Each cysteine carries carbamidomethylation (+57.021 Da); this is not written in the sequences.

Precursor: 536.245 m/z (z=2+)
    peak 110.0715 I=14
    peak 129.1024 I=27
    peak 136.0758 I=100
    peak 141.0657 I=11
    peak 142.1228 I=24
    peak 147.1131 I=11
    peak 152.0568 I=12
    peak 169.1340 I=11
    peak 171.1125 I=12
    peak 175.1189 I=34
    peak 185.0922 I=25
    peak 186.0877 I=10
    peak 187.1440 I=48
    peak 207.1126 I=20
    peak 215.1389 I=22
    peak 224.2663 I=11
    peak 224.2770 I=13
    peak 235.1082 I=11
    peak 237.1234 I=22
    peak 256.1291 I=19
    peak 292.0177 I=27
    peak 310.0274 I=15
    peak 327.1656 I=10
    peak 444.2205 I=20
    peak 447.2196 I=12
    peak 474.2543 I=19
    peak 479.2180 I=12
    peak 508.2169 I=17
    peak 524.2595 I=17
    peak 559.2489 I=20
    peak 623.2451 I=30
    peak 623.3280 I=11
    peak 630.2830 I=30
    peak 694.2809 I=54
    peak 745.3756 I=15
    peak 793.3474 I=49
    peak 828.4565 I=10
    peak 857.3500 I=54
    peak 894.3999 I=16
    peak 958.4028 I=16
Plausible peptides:
1) LTYADAM(ox)DR, almost certain, 99%
Modifications: oxidation on M7
Formula: C44H70N12O17S
Monoisotopic mass: 1070.4703 Da
Share of listed intensity explained: 59%
Backbone bonds with an ion: 6 of 8
Fragment ions: 136.0758 imm(Y), 175.1189 y1, 187.1440 a2, 207.1126 internal-YA-CO, 215.1389 b2, 235.1082 internal-YA, 444.2205 y4-CH4SO, 508.2169 y4, 559.2489 y5-CH4SO, 623.2451 y5, 630.2830 y6-CH4SO, 694.2809 y6, 793.3474 y7-CH4SO, 857.3500 y7, 894.3999 y8-CH4SO, 958.4028 y8

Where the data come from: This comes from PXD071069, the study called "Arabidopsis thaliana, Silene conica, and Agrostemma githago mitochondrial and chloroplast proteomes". Experimental condition: organism: Arabidopsis thaliana; strain: Col-0; material: purified chloroplasts from rosette leaves; time: about 9 weeks after sowing; medium: potting mix, short day (10 h light); extract: PreOmics iST lysis, S-trap tryptic digest. Digestion of the proteins employed trypsin. Instrument: Q Exactive HF (fragmentation by HCD).